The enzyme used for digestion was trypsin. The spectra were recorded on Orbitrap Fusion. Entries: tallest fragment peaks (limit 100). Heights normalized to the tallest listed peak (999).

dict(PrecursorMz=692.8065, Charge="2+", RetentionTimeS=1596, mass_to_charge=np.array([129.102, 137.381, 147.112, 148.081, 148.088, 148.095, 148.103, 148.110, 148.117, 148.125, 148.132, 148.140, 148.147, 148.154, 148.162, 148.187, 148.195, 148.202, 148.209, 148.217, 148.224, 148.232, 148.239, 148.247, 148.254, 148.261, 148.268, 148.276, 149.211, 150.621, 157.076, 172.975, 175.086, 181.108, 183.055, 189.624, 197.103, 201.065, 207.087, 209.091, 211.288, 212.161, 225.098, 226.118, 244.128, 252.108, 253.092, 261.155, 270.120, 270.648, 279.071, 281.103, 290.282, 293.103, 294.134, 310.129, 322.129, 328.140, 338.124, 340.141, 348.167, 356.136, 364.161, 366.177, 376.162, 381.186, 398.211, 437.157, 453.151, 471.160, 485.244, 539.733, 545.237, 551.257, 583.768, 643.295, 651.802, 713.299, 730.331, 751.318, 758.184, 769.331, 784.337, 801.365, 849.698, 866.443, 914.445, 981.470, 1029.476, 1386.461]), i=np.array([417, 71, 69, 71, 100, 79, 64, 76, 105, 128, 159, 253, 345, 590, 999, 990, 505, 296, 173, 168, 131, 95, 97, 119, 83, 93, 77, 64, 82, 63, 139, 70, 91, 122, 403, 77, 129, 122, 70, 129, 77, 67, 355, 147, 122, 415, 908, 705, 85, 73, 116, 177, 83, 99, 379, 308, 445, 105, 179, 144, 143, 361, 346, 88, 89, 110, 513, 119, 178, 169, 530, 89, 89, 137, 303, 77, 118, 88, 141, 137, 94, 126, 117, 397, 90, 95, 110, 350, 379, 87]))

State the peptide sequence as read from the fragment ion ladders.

The precursor sits at m/z 692.8065 with charge 2+, so the neutral mass is 1383.598 Da.

y series | from C-terminus | start H2O + H+ (19.018):
y1 147.112: +128.094 = K
y2 261.155: +114.043 = N
y3 398.211: +137.056 = H
y4 485.244: +87.033 = S
y6 730.331: +245.087 = a gap (could be M + N, in either order)
y7 801.365: +71.034 = A
y8 914.445: +113.080 = L/I
y9 1029.476: +115.031 = D
How far from the last y ion to MH+? 355.13 = an unread stretch

b series | from N-terminus | start H+ (1.007):
b? 356.136: +355.129 = an unread stretch
b? 471.160: +115.024 = D
b? 769.331: +298.171 = an unread stretch

From b 769.331, y 730.331 and the neutral mass: 114.05 = N
From b 769.331, y 485.244 and the neutral mass: 131.04 = M

What the steps support is (355.129 Da)DLANMSHNK; they leave the rest open. I and L are not distinguished.

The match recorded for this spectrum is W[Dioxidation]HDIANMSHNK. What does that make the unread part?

W[Dioxidation]H weighs 355.128, for the gap of 355.129.
Its calculated mass is 1383.599 Da, and the precursor gives 1383.598.

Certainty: 0.90
Matched peaks: 129.10 y1-H2O; 147.11 y1; 244.13 y2-NH3; 261.16 y2; 328.14 b5++; 338.12 b2-H2O; 356.14 b2; 366.18 internal HDI; 376.16 b6-H2O++; 381.19 y3-NH3; 398.21 y3; 453.15 b3-H2O; 471.16 b3; 485.24 y4; 583.77 y10++; 713.30 y6-NH3; 730.33 y6; 751.32 b6-H2O; 769.33 b6; 784.34 y7-NH3; 801.37 y7; 914.45 y8; 1029.48 y9